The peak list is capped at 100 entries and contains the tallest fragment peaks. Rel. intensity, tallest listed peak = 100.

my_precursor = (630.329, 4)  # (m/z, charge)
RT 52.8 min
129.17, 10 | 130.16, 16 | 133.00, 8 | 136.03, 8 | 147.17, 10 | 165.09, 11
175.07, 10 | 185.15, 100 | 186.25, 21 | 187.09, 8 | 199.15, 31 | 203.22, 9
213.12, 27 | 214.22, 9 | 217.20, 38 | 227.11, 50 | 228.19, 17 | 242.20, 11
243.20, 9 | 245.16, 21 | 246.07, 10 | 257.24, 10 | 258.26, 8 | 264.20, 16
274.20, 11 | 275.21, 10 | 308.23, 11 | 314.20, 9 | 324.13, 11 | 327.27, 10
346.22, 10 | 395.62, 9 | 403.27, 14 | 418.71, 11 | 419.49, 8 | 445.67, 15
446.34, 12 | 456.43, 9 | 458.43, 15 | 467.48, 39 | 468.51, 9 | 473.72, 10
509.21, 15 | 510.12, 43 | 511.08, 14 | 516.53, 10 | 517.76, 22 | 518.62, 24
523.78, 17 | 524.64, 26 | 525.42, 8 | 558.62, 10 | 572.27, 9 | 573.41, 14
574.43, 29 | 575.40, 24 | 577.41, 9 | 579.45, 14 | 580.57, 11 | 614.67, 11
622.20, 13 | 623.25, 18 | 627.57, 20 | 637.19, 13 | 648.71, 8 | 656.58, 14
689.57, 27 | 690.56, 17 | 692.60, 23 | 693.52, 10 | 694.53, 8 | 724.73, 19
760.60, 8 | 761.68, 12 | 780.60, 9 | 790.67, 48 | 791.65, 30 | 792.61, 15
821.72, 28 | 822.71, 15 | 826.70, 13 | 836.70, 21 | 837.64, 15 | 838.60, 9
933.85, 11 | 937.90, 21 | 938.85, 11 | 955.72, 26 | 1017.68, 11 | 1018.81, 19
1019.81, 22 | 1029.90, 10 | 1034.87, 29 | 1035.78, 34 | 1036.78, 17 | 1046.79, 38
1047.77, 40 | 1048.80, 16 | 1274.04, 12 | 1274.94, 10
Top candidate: VIPSQEHLSGPLPEPFTN(deam)GEIQK (prob. 0.55)
Ions assigned: 147.17 (y1), 185.15 (a2), 574.43 (y5), 689.57 (y6), 790.67 (y7), 937.90 (y8), 938.85 (y8 iso1), 1034.87 (y9)

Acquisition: Sample organism: Sus scrofa domesticus. The sample: strain: Yorkshire; material: seminal plasma extracellular vesicles; extract: ultracentrifugation-isolated vesicles, urea lysis, FASP trypsin digest. Proteolytic enzyme: trypsin. Spectra were acquired by HCD fragmentation; the instrument was Orbitrap Fusion. MS2 resolution: low (0.5 m/z tolerance).